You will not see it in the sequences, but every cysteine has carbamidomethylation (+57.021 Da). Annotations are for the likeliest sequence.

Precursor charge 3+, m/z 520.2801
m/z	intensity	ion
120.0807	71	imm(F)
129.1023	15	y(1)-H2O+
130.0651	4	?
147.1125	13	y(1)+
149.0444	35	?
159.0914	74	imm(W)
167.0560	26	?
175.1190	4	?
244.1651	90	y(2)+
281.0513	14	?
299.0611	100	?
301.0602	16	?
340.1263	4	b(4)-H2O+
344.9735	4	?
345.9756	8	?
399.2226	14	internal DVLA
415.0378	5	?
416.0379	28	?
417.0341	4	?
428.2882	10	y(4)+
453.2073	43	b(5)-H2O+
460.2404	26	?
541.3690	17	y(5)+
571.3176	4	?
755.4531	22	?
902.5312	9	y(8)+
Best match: EGGNLWFDVLAIPK (0.90)
Formula: C74H111N17O20
Theoretical neutral mass: 1557.8191 Da
Precursor error: -0.4 ppm
Matched intensity: 55%
Bond coverage: 5 of 13
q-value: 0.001
Protein match: Spermidine/putrescine ABC transporter-periplasmic subunit (spuE, Q88CK0)
Protein's organism: Pseudomonas putida
Measured neutral mass: 1557.818 Da
Order not shown by the fragments: E1-W6, F7-V9, A11-I12

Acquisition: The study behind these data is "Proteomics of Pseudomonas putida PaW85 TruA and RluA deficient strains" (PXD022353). The material is from Pseudomonas putida KT2440. Recorded for this sample: strain: PaW85 (KT2440 isogenic); material: whole cells; genotype: truA deletion; medium: M9 glucose + casamino acids; time: mid-log phase. For digestion, trypsin was used. Instrument: LTQ Orbitrap XL.